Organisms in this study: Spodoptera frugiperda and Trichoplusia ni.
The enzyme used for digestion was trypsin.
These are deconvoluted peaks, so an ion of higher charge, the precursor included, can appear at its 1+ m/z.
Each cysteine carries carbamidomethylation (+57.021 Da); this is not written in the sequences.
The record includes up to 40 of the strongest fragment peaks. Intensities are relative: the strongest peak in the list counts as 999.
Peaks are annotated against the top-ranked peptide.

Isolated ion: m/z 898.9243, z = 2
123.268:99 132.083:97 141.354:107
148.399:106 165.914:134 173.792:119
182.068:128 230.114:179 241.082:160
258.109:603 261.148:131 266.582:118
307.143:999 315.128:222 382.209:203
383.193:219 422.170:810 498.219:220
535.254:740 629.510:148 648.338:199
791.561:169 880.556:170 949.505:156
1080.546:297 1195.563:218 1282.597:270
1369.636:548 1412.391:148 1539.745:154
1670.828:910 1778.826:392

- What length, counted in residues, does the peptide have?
  16 residues in total.

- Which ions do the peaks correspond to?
  230.11 -> a2, 241.08 -> b2-NH3, 258.11 -> b2, 307.14 -> y2, 315.13 -> b3, 422.17 -> y3, 498.22 -> b5-NH3, 535.25 -> y4, 648.34 -> y5, 949.51 -> y8, 1080.55 -> y9, 1195.56 -> y10, 1282.60 -> y11, 1369.64 -> y12, 1539.75 -> y14

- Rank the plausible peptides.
  QEGLSSDMISTIIDCK [very high, 99%]

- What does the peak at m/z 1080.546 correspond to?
  That peak, m/z 1080.546, is y9: the last 9 residues (MISTIIDCK), charge 1+.

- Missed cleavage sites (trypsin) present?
  None present.

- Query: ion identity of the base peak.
  m/z 307.143 is y2: the last 2 residues (CK), charge 1+.

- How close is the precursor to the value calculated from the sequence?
  Since the calculated m/z is 898.9239, the error works out to +0.5 ppm.